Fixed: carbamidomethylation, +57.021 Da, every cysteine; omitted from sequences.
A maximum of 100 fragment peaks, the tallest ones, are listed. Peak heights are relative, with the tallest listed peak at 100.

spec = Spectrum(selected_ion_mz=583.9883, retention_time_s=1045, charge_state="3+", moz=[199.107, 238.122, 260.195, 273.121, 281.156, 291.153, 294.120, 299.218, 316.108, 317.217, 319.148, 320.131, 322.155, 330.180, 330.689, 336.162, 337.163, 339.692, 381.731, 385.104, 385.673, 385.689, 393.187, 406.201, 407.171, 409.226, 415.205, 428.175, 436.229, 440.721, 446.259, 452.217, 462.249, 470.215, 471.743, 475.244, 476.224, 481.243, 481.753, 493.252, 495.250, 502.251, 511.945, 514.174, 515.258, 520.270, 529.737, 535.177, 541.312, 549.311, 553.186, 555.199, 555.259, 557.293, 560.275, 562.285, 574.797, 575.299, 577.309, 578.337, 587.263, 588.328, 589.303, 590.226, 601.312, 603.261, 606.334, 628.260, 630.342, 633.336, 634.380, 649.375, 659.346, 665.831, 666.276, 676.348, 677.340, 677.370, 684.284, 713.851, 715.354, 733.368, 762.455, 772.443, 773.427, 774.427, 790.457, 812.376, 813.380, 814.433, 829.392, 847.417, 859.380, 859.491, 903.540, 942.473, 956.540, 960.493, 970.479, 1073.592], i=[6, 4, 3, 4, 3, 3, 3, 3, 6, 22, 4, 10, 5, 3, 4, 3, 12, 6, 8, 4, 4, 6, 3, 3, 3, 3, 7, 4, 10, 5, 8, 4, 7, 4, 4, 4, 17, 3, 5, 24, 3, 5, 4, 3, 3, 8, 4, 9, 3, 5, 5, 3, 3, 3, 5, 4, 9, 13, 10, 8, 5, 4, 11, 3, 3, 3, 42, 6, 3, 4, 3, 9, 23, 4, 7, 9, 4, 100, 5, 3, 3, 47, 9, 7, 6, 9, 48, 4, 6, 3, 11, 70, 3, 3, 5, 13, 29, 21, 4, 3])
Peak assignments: y2 at 260.195; y3 at 317.217; y4 at 446.259; y5 at 575.299; y6 at 676.348; y7 at 733.368; y8 at 847.417; y9 at 960.493; y10 at 1073.592; b3 at 337.163; b4 at 436.229; b5 at 493.252; b6 at 606.334; b7 at 677.370; b8 at 790.457; b9 at 903.540; b12 2+ at 588.328; y5-H2O at 557.293; y7-H2O at 715.354; y8-H2O at 829.392; y8-H2O 2+ at 415.205; y9-H2O at 942.473; y9-H2O 2+ at 471.743; b3-H2O at 319.148; b3-NH3 at 320.131; b5-H2O at 475.244; b5-NH3 at 476.224; b5-H2O 2+ at 238.122; b6-NH3 at 589.303; b7-H2O 2+ at 330.180; b8-H2O at 772.443; b8-NH3 at 773.427; a6 at 578.337; a7 at 649.375; a8 at 762.455; internal-NGT at 273.121
Candidate peptides:
#1 QAHVGIALLNGTEEGLK: 99%
Mods: none | Theoretical neutral mass: 1748.9421 Da | Source protein: Endoplasmic reticulum transmembrane helix translocase (SPF1, P39986) | Neutral mass: 1748.943 Da | Residues the ladder does not order: Q1-H3, L16-K17

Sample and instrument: Sample from Saccharomyces cerevisiae. The sample: strain: BY4741; material: isolated vacuoles; genotype: vps35 deletion; time: stationary phase. Enzyme: trypsin. Instrument = timsTOF Pro.